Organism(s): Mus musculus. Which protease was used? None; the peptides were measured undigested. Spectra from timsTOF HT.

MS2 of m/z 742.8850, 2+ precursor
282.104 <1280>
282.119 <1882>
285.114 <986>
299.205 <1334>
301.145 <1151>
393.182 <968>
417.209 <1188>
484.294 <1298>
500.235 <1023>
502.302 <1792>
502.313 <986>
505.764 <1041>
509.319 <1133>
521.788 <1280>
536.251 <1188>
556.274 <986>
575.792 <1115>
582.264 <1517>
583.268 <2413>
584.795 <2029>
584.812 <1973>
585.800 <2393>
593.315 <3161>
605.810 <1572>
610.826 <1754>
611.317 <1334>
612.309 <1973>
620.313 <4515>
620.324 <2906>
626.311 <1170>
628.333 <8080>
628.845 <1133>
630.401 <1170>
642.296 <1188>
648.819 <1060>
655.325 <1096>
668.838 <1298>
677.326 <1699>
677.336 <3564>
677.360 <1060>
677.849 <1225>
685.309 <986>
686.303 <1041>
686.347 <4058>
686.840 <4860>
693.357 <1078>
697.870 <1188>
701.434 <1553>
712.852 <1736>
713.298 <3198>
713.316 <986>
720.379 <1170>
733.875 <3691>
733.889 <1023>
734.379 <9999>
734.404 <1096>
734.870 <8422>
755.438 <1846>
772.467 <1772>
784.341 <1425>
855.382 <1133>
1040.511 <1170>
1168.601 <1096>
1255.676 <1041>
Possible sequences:
- TQAGSHMAAKGKANL (firm)
Error: -0.7 ppm | Explained intensity: 46% | Backbone bonds with an ion: 11 of 14 | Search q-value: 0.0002 | Taxon: Mus musculus | Observed mass: 1483.755 Da | Order not shown by the fragments: T1-Q2, G4-H6
Labelled peaks: GSH internal = 282.119, b3 = 301.145, y5 = 502.302, b12-H2O++ = 575.792, b6 = 582.264, b12++ = 584.795, b13-H2O++ = 611.317, b13++ = 620.313, y13++ = 628.333, y6 = 630.401, b14-NH3++ = 668.838, b14++ = 677.336, a7 = 685.309, y7 = 701.434, b7 = 713.298, precursor-H2O++ = 733.875, precursor-NH3++ = 734.379, y8-NH3 = 755.438, y8 = 772.467, b8 = 784.341, b9 = 855.382, b11 = 1040.511, b12 = 1168.601, y13 = 1255.676